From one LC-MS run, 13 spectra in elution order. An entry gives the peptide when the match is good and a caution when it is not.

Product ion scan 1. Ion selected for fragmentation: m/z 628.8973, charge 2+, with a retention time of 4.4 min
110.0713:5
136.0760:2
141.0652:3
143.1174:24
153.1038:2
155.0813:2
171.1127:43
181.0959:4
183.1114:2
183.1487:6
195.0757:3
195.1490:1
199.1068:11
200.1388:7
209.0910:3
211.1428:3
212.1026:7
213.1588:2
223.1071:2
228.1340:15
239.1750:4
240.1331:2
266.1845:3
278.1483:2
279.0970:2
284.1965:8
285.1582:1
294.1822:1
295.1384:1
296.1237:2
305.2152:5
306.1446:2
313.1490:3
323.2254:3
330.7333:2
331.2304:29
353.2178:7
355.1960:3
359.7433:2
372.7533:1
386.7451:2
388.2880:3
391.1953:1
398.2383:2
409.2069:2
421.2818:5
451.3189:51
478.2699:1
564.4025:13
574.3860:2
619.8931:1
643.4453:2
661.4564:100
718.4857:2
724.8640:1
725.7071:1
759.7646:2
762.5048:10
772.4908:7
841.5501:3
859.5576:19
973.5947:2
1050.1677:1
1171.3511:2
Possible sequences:
#1 AVLNPTPIK(tmtpro), probability 99%
Formula: C52[13C]7H102N12[15N]2O15
Backbone bonds with an ion: 7 of 8
From protein: Rho-related GTP-binding protein RhoG (RHOG, P84095)
Fragment annotation: 661.46 is y3, 451.32 is y1, 171.11 is b2, 143.12 is a2, 859.56 is y5, 228.13 is int(LN), 564.40 is y2, 199.11 is int(PT), 762.50 is y4, 284.20 is b3, 212.10 is int(NP), 200.14 is int(LN-28), 183.15 is int(PI-28), 305.22 is cleaved tag, 181.10 is int(PT-18), 841.55 is y5-18, 211.14 is int(PI), 266.18 is b3-18, 313.15 is int(NPT), 973.59 is y6, 398.24 is b4, 213.16 is int(VL), 643.45 is y3-18, 153.10 is b2-18, 619.89 is p-18(2+), 295.14 is int(NPT-18), 372.75 is y4-18(2+), 478.27 is b5-17

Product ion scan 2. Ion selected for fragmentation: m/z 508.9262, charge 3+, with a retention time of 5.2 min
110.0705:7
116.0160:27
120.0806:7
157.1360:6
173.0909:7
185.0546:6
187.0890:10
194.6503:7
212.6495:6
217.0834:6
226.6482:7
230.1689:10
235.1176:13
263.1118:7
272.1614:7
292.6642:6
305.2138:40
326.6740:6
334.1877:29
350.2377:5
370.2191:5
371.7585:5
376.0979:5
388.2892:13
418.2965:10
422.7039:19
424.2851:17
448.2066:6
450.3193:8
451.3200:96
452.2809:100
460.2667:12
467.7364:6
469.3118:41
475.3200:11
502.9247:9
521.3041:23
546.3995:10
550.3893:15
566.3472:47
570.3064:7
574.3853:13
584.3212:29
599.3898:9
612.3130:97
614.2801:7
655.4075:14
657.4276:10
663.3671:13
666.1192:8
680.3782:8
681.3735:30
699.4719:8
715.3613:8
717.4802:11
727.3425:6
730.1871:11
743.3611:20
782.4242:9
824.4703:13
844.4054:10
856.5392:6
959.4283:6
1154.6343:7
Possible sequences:
#1 (tmtpro)-FC(cam)MTDDK(tmtpro), probability 99%
Formula: C53[13C]14H107N11[15N]4O20S2
Backbone bonds with an ion: 6 of 6
Fragment annotation: 452.28 is b1, 612.31 is b2, 451.32 is y1, 566.35 is y2, 305.21 is cleaved tag, 681.37 is y3, 584.32 is a2, 743.36 is b3, 424.29 is a1, 663.37 is y3-18, 844.41 is b4, 502.92 is p-18(3+), 782.42 is y4, 715.36 is a3, 120.08 is F immonium, 217.08 is int(TD), 959.43 is b5

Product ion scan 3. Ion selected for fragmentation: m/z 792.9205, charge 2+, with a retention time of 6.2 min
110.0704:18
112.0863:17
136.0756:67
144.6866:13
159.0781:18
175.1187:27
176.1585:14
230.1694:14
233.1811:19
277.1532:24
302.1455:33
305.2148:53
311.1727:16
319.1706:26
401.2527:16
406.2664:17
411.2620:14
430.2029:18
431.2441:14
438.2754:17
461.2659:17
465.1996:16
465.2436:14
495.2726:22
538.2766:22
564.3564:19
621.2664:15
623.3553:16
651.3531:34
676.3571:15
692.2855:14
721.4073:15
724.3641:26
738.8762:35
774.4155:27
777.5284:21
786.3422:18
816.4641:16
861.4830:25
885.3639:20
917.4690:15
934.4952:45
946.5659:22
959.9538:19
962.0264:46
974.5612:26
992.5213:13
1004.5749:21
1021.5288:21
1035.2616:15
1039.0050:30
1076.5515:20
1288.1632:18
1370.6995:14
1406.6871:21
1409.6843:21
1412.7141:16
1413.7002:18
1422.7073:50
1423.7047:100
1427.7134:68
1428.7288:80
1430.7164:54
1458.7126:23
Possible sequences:
#1 (tmtpro)-C(cam)VSPLLYESGR, probability 99%
Formula: C63[13C]7H114N16[15N]2O21S
Backbone bonds with an ion: 7 of 10
From protein: Sushi domain-containing protein 2 (SUSD2, Q9UGT4)
Fragment annotation: 136.08 is Y immonium, 305.21 is cleaved tag, 934.50 is y8, 651.35 is b3, 302.15 is y3-17, 175.12 is y1, 319.17 is y3, 974.56 is b6, 724.36 is y6, 861.48 is b5, 946.57 is a6, 1021.53 is y9, 430.20 is y4-18, 112.09 is R-17 immonium, 623.36 is a3, 917.47 is y8-17, 465.24 is b1, 411.26 is int(SPLL)

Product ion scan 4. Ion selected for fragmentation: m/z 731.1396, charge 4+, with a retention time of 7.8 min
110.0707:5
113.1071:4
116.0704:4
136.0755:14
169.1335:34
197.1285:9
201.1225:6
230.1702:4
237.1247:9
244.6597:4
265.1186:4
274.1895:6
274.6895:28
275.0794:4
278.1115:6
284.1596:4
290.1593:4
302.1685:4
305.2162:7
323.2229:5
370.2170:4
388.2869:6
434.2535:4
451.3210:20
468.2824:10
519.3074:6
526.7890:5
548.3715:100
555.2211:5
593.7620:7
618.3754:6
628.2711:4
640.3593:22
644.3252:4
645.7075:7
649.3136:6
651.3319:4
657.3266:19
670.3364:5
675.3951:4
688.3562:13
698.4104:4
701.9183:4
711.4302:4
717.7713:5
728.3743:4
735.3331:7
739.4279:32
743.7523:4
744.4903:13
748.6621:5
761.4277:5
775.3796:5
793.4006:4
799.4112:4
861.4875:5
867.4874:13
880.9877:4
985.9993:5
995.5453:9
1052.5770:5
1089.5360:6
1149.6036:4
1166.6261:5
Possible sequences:
#1 (tmtpro)-YTAVQQGNM(ox)AVTVTYGGDPVPK(tmtpro) via the M+1 peak, probability 90%
Formula: C117[13C]14H208N28[15N]4O40S
Backbone bonds with an ion: 10 of 21
From protein: Filamin-C (FLNC, Q14315)
Fragment annotation: 548.37 is y2, 169.13 is int(PV-28), 739.43 is b4, 274.69 is y2(2+), 640.36 is b3, 451.32 is y1, 136.08 is Y immonium, 744.49 is y4, 867.49 is b5, 468.28 is b1, 995.55 is b6, 197.13 is int(PV), 237.12 is int(TY-28), 305.22 is cleaved tag, 201.12 is int(VT), 278.11 is int(YGG), 1166.63 is b8, 1052.58 is b7, 711.43 is a4, 302.17 is int(TVT), 284.16 is int(TVT-18), 265.12 is int(TY)

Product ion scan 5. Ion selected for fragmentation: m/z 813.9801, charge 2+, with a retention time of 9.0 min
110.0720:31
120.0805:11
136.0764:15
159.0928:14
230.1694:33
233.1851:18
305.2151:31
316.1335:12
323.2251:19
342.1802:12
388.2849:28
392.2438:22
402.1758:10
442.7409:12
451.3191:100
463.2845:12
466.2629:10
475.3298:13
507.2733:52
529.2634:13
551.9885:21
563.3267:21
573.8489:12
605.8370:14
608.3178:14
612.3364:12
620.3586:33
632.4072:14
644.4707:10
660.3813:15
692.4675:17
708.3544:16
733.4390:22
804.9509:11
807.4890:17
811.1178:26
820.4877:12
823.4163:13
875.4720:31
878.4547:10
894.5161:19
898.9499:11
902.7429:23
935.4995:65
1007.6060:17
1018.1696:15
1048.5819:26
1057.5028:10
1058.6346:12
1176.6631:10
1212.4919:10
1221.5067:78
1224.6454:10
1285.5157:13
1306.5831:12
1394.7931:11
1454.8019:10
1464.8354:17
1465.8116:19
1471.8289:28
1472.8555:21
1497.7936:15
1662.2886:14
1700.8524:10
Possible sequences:
#1 (tmtpro)-SDLLSDLQK(tmtpro), probability 99%
Formula: C59[13C]14H125N13[15N]4O23
Backbone bonds with an ion: 8 of 8
From protein: ATP-dependent 6-phosphofructokinase, muscle type (PFKM, P08237)
Fragment annotation: 451.32 is y1, 935.50 is b6, 507.27 is b2, 620.36 is b3, 305.22 is cleaved tag, 1048.58 is b7, 392.24 is b1, 733.44 is b4, 894.52 is y5, 1007.61 is y6, 692.47 is y3, 807.49 is y4

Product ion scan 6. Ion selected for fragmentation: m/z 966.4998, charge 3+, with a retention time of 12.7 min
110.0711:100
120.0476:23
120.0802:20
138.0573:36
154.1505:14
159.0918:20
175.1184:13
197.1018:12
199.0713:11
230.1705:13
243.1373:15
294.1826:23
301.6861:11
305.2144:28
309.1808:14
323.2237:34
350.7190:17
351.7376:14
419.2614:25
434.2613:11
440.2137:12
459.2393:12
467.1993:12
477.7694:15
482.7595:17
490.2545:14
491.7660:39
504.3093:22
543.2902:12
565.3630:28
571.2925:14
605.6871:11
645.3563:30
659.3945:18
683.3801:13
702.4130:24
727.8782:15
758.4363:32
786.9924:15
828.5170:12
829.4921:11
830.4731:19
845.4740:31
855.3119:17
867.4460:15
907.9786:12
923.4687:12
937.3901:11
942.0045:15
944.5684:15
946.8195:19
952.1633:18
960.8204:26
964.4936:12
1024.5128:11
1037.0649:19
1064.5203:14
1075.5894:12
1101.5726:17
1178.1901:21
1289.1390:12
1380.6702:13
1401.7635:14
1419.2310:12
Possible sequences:
#1 (tmtpro)-NPEISHMLNNPDIMRQ(deam)TLELAR, probability 40%
#2 (tmtpro)-NPEISHMLN(deam)NPDIMRQTLELAR, probability 20%
#3 (tmtpro)-NPEISHMLNN(deam)PDIMRQTLELAR, probability 5%
Fragment annotation, taking the likeliest candidate: 110.07 is H immonium, 491.77 is b6(2+), 758.44 is b4, 845.47 is b5, 645.36 is b3, 305.21 is cleaved tag, 960.82 is p-17(3+), 419.26 is b1, 702.41 is y6, 1101.57 is y9-17, 482.76 is b6-18(2+), 727.88 is b10(2+), 175.12 is y1, 440.21 is int(NPDI)

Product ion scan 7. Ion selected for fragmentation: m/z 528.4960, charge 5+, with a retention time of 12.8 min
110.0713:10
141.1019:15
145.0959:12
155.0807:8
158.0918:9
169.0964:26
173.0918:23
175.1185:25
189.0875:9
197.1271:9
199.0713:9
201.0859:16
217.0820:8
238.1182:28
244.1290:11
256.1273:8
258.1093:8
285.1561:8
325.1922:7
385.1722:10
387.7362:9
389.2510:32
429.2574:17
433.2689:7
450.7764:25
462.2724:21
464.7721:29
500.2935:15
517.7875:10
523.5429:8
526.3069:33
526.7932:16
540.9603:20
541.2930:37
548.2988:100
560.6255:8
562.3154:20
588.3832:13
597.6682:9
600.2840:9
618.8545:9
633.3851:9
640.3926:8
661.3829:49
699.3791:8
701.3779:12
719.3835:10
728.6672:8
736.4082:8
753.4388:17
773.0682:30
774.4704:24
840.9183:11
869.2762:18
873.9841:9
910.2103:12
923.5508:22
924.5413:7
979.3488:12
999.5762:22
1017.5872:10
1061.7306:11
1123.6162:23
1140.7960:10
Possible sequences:
#1 (tmtpro)-QDLLTAAPASEIAEGLNLHTIR via the M+1 peak, probability 99%
Formula: C109[13C]7H194N30[15N]2O37
Backbone bonds with an ion: 13 of 21
From protein: ADP-ribosylation factor-like protein 3 (ARL3, P36405)
Fragment annotation: 548.30 is b2, 661.38 is b3, 541.29 is y15(3+) isotope, 526.31 is y4, 389.25 is y3, 238.12 is int(PAS-18), 169.10 is int(AP), 175.12 is y1, 774.47 is b4, 1123.62 is y10, 173.09 is int(TA), 923.55 is y8, 999.58 is b7-18, 462.27 is y8(2+), 540.96 is y15(3+), 562.32 is y10(2+), 753.44 is y6, 526.79 is y9(2+), 201.09 is int(AE), 141.10 is int(AP-28), 145.10 is int(TA-28), 244.13 is int(TAA), 385.17 is int(PASE), 110.07 is H immonium, 1017.59 is b7, 517.79 is y9-18(2+), 618.85 is y11(2+), 633.39 is a3, 189.09 is int(SE-28), 158.09 is y1-17, 199.07 is int(SE-18), 217.08 is int(SE), 736.41 is y6-17, 258.11 is int(AEG), 256.13 is int(PAS), 155.08 is int(TA-18), 285.16 is int(GLN), 433.27 is b1

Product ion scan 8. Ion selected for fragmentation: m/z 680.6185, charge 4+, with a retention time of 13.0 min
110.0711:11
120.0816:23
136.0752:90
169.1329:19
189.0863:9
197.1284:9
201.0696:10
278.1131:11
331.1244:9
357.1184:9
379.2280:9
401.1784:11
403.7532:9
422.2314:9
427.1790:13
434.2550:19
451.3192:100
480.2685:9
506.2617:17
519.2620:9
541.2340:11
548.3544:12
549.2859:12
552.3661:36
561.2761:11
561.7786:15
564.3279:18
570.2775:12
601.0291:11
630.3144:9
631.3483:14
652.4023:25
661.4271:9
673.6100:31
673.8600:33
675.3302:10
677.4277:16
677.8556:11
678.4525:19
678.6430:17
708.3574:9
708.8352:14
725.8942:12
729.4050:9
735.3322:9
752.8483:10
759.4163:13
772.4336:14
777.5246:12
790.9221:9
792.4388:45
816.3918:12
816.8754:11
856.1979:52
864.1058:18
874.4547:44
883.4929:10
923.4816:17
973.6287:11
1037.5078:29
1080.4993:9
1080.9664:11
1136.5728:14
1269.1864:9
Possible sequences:
#1 (tmtpro)-TTGLDMSEYNSEIPVVNLK(tmtpro) via the M+1 peak, probability 90%
Formula: C107[13C]14H198N24[15N]4O39S
Backbone bonds with an ion: 8 of 18
From protein: Reticulon-3 (RTN3, O95197)
Fragment annotation: 451.32 is y1, 136.08 is Y immonium, 792.44 is b5, 678.45 is y3, 564.33 is b3, 923.48 is b6, 677.43 is b4, 777.52 is y4, 973.63 is y6, 331.12 is int(NSE), 661.43 is y3-17

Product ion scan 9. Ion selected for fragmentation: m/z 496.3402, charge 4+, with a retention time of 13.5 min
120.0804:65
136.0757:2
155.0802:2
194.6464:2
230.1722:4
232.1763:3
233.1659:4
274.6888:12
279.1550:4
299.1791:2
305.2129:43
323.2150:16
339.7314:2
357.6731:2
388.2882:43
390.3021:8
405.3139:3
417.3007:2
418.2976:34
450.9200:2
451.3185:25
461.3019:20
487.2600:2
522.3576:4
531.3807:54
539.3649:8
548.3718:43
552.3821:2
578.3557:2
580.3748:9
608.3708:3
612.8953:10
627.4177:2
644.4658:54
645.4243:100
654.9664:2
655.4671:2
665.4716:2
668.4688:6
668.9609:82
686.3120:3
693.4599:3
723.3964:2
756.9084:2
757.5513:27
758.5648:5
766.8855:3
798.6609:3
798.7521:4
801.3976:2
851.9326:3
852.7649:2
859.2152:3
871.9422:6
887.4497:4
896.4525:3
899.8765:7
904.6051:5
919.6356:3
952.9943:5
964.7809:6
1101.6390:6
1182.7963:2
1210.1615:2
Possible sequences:
#1 (tmtpro)-ILLLFK(tmtpro)PPK(tmtpro) via the M+1 peak, probability 99%
Formula: C79[13C]21H168N14[15N]6O19
Backbone bonds with an ion: 8 of 8
From protein: Band 3 anion transport protein (SLC4A1, P02730)
Fragment annotation: 645.42 is y3, 668.96 is b6(2+), 120.08 is F immonium, 531.38 is b2, 644.47 is b3, 548.37 is y2, 305.21 is cleaved tag, 418.30 is b1, 757.55 is b4, 451.32 is y1, 323.22 is y3(2+), 274.69 is y2(2+), 612.90 is y5(2+), 580.37 is int(FK(tmtpro)), 539.36 is y4(2+), 390.30 is a1, 693.46 is int(LFK(tmtpro)), 552.38 is int(FK(tmtpro)-28)

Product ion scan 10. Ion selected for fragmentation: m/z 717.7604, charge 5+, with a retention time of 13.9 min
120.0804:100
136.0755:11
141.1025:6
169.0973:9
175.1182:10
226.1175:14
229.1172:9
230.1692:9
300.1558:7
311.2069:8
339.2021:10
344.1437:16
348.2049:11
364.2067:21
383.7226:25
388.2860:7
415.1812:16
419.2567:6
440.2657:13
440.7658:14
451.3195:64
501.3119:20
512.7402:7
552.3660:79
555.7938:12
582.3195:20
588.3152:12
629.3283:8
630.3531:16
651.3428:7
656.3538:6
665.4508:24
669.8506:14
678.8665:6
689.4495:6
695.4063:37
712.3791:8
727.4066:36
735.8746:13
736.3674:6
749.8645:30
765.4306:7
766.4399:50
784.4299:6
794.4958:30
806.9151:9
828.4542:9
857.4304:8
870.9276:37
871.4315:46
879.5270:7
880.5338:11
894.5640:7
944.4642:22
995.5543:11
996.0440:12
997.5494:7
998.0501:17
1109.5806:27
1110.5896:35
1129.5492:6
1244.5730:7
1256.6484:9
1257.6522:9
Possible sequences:
#1 (tmtpro)-QFRPPMGGYC(cam)IEFPAGLIDDGETPEAAALR via the M+2 peak, probability 90%
Formula: C153[13C]7H245N39[15N]2O48S2
Backbone bonds with an ion: 13 of 29
From protein: ADP-sugar pyrophosphatase (NUDT5, Q9UKK9)
Fragment annotation: 120.08 is F immonium, 871.43 is b12(2+) isotope, 870.93 is b12(2+), 727.41 is y7, 749.86 is b10(2+), 944.46 is b13(2+), 364.21 is y7(2+), 501.31 is y5, 344.14 is int(IDD), 630.35 is y6, 226.12 is int(PAG), 669.85 is b9(2+), 735.87 is y14(2+), 588.32 is b8(2+), 136.08 is Y immonium, 339.20 is int(PAGL), 175.12 is y1, 828.45 is y8, 1244.57 is y12, 1129.55 is y11

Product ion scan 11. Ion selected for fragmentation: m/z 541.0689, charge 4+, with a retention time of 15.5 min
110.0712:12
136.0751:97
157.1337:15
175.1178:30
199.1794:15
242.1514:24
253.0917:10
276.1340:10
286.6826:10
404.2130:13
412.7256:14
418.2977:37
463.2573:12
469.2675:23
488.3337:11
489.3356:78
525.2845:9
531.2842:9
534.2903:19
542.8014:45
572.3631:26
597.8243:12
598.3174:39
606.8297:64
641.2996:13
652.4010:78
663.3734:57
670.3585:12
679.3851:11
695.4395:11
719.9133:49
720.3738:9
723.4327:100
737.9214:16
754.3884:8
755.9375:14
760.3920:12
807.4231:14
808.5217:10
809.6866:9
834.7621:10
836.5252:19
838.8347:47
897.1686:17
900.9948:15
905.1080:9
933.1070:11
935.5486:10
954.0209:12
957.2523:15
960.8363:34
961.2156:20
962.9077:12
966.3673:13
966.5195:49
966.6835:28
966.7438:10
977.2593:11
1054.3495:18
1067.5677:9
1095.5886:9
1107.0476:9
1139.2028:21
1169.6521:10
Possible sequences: no reliable match

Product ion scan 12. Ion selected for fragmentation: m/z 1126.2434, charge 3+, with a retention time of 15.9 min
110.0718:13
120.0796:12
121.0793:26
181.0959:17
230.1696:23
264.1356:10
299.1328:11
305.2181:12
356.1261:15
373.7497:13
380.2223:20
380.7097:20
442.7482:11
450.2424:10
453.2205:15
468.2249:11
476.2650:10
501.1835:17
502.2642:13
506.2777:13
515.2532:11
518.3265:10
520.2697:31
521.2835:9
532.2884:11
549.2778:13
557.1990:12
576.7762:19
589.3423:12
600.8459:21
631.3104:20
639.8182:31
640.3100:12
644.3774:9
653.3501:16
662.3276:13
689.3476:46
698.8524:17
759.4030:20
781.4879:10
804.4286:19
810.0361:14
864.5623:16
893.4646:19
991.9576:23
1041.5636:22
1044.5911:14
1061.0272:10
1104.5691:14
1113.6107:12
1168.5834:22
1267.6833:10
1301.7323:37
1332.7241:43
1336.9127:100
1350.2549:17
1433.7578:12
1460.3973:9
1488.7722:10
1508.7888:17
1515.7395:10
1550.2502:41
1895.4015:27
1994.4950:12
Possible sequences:
#1 (tmtpro)-SELSGNFEQVIVGM(ox)MTPTVLYDVQELR via the M+1 peak, probability 40%
#2 (tmtpro)-SELSGNFEQVIVGMM(ox)TPTVLYDVQELR via the M+1 peak, probability 35%
These differ only in where the modification sits.
Fragment annotation, taking the likeliest candidate: 1332.72 is y11, 1168.58 is b8, 759.40 is y6, 1508.79 is b11, 453.22 is y7-17(2+), 1104.57 is y19(2+), 120.08 is F immonium, 1433.76 is y12, 521.28 is b2, 644.38 is y5

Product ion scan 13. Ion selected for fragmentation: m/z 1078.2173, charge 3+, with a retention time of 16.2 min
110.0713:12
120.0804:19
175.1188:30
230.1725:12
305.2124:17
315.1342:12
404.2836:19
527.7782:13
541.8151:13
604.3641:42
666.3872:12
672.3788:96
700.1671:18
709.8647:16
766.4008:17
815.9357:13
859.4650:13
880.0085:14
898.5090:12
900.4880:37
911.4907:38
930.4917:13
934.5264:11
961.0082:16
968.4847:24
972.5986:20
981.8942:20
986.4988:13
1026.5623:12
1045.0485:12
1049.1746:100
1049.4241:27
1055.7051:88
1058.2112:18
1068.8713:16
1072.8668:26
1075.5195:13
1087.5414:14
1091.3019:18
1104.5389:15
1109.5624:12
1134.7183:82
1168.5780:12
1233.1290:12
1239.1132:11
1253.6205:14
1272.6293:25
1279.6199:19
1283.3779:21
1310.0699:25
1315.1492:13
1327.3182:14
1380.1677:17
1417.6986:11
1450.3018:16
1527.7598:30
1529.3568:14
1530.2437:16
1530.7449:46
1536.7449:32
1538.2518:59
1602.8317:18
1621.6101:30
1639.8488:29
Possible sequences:
#1 (tmtpro)-VAEFFQGVDVIVNASSVEDIDAGAIGQR with a sodium ion in place of a proton (+21.982 Da) (unlocalised), probability 40%
Fragment annotation: 672.38 is y7, 604.36 is b3, 900.49 is y9, 175.12 is y1, 404.28 is b1, 120.08 is F immonium, 305.21 is cleaved tag, 1315.15 is y25(2+), 898.51 is b5, 1026.56 is b6, 1417.70 is y14

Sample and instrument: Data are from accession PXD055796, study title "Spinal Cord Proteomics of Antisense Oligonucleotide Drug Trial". Taxon: Homo sapiens. The sample: run type: fraction series; material: spinal cord tissue; extract: high-pH reversed-phase peptide fraction; fraction: 86. Digestion enzyme: trypsin. MS instrument: Orbitrap Astral | fragmentation: HCD.